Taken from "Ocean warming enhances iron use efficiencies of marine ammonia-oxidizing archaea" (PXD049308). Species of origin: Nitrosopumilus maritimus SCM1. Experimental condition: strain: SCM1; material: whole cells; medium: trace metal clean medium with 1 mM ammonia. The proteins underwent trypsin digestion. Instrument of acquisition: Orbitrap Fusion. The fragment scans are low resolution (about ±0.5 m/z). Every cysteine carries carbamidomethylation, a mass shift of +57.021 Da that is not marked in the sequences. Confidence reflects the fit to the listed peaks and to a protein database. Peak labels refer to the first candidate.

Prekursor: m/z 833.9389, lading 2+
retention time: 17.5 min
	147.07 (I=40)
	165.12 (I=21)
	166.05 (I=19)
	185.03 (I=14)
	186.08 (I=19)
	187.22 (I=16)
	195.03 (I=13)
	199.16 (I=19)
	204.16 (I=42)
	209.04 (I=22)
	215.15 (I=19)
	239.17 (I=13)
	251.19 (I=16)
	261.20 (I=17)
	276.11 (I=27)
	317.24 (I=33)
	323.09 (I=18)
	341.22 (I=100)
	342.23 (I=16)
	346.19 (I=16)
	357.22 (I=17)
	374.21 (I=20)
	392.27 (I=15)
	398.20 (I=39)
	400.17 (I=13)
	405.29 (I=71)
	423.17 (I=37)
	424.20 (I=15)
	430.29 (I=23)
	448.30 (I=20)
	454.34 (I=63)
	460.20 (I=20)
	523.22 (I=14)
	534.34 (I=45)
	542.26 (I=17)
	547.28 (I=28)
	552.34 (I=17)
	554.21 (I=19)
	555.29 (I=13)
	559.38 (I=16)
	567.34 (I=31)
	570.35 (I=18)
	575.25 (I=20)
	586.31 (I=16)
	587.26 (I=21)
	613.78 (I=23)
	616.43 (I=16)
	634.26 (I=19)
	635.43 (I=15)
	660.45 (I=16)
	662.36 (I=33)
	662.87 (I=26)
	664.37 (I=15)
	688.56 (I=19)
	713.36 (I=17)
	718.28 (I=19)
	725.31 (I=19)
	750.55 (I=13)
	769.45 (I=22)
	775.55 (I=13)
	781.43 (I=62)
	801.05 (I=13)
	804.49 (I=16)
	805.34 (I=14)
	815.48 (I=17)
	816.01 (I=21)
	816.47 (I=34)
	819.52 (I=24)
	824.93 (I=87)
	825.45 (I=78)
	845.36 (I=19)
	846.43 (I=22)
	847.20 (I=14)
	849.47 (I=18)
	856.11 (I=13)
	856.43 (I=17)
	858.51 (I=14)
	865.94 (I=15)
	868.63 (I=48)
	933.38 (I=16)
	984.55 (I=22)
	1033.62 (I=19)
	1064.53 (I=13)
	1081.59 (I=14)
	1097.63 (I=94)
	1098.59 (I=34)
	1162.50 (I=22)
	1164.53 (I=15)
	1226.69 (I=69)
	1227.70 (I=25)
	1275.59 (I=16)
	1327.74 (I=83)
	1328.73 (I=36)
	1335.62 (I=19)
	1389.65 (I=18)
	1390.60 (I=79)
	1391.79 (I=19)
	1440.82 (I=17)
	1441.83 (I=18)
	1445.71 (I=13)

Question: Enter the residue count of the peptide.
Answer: 15 residues in total.

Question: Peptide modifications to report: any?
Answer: None to report.

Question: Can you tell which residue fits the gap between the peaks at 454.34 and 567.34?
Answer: The residue mass of leucine or isoleucine (L/I) is 113.08, which matches the gap of 113.00.

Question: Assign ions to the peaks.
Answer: 147.07 is y1; 199.16 is a2; 204.16 is y2; 209.04 is b2-H2O; 341.22 is y3; 423.17 is b4-H2O; 424.20 is b4-H2O+i; 454.34 is y4; 542.26 is a5; 552.34 is b5-H2O; 567.34 is y5; 570.35 is b5; 664.37 is y12^2; 769.45 is y14^2; 781.43 is y7; 824.93 is p-H2O^2; 868.63 is y8; 1097.63 is y10; 1098.59 is y10+i; 1226.69 is y11; 1227.70 is y11+i; 1327.74 is y12; 1328.73 is y12+i; 1440.82 is y13; 1441.83 is y13+i; 1445.71 is b13-H2O

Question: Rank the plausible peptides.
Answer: EPITENDSTIIIHGK
Chance of being right: 99%

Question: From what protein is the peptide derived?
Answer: Peptidase S8 and S53 subtilisin kexin sedolisin (Nmar_1545, A9A4Y7), residues 1026 to 1040.

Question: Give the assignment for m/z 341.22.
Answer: The ion y3 gives the peak at m/z 341.22; it corresponds to the last 3 residues (HGK), charge 1+.